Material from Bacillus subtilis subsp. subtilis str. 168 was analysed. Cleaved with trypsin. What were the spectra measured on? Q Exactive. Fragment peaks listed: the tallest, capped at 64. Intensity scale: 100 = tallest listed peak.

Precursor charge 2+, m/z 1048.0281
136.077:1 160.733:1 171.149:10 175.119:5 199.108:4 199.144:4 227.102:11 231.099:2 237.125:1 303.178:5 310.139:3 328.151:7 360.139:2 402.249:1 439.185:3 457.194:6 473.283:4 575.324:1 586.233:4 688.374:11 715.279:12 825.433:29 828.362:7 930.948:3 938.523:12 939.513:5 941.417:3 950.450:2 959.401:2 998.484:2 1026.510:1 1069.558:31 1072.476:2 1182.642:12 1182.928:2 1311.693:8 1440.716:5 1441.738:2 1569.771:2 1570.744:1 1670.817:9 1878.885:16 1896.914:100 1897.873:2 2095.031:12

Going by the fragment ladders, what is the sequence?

The precursor at m/z 1048.0281, charge 2+, has a neutral mass of 2094.042 Da.

y series, read from the C-terminus, starting from water plus a proton (19.018):
y1 175.119: +156.101 = R
y2 303.178: +128.059 = Q
y3 402.249: +99.071 = V
y4 473.283: +71.034 = A
y6 688.374: +215.091 = a mass that would fit N + T, or Q + S
y7 825.433: +137.059 = H
y8 938.523: +113.090 = L/I
y9 1069.558: +131.035 = M
y10 1182.642: +113.084 = L/I
y11 1311.693: +129.051 = E
y12 1440.716: +129.023 = E
y13 1569.771: +129.055 = E
y14 1670.817: +101.046 = T
y16 1896.914: +226.097 = a mass that would fit E + P
MH+ - last y ion: 198.13 = possibly V + V

b series, read from the N-terminus, beginning at a proton (1.007):
b2 199.144: +198.137 = possibly V + V
b? 1026.510: +827.366 = a gap (residues unknown)

Result: [198.137][226.097]TEEELMLH[215.091]AVQR, incomplete where a mass is shown. Leu and Ile weigh the same, so both are written L.

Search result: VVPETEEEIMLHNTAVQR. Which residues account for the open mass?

Gap 198.137 -> VV (198.137)
Gap 226.097 -> PE (226.095)
Gap 215.091 -> NT (215.091)
The whole peptide comes to 2094.042 Da, against 2094.042 measured.

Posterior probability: 0.99
Peak labels: 175.119 -> y1+; 303.178 -> y2+; 402.249 -> y3+; 473.283 -> y4+; 688.374 -> y6+; 825.433 -> y7+; 938.523 -> y8+; 1069.558 -> y9+; 1182.642 -> y10+; 1311.693 -> y11+; 1440.716 -> y12+; 1569.771 -> y13+; 1670.817 -> y14+; 1896.914 -> y16+; 199.144 -> b2+; 1026.510 -> b9+; 171.149 -> a2+; 199.108 -> internal PE-CO; 227.102 -> internal PE; 231.099 -> internal ET; 310.139 -> internal PET-H2O; 328.151 -> internal PET; 360.139 -> internal ETE; 457.194 -> internal PETE; 586.233 -> internal PETEE; 715.279 -> internal PETEEE